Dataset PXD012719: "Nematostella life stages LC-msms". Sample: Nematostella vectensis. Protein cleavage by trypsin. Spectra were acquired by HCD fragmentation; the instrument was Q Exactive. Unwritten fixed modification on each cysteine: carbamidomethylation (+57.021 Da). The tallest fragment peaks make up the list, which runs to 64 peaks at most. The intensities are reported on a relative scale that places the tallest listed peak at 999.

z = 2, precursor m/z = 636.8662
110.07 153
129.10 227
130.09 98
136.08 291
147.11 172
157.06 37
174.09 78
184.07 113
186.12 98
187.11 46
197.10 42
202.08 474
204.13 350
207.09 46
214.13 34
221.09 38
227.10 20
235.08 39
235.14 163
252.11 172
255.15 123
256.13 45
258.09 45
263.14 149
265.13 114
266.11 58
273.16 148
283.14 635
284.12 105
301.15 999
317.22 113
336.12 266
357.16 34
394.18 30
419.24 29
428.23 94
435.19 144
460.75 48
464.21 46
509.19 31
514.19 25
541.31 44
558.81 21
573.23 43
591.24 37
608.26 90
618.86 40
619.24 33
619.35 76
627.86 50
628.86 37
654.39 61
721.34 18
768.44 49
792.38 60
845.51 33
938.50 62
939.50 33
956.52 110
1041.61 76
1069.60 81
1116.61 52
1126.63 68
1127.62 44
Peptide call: GRVDIINSTLGK
ID confidence: firm, 99%
Modified residues: none
Molecular formula: C54H97N17O18
Explained intensity: 28%
Backbone bonds with an ion: 8 of 11
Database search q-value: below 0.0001
From protein: Aminotransferase class I/classII large domain-containing protein (NEMVEDRAFT_v1g113623, A7SCT4)
Protein positions: 245-256
Taxon: Nematostella vectensis
Observed mass: 1271.718 Da
Residues whose order the peaks leave open: G1-R2, V3-D4, S8-T9
Assignments:
- 147.11: y1
- 204.13: y2
- 317.22: y3
- 619.35: y6
- 845.51: y8
- 214.13: b2
- 428.23: b4
- 541.31: b5
- 654.39: b6
- 768.44: b7
- 956.52: b9
- 1069.60: b10
- 1126.63: b11
- 129.10: y1-H2O
- 130.09: y1-NH3
- 186.12: y2-H2O
- 187.11: y2-NH3
- 1041.61: y10-H2O
- 197.10: b2-NH3
- 419.24: b8-H2O^2
- 938.50: b9-H2O
- 939.50: b9-NH3
- 627.86: precursor-H2O^2
Another precursor seems to contribute: HNPCVLAPTTAHVSLYK (3+, m/z 636.66): b2 252.11, b4 509.19, b5 608.26, b6 721.34, b7 792.38, y10 1116.61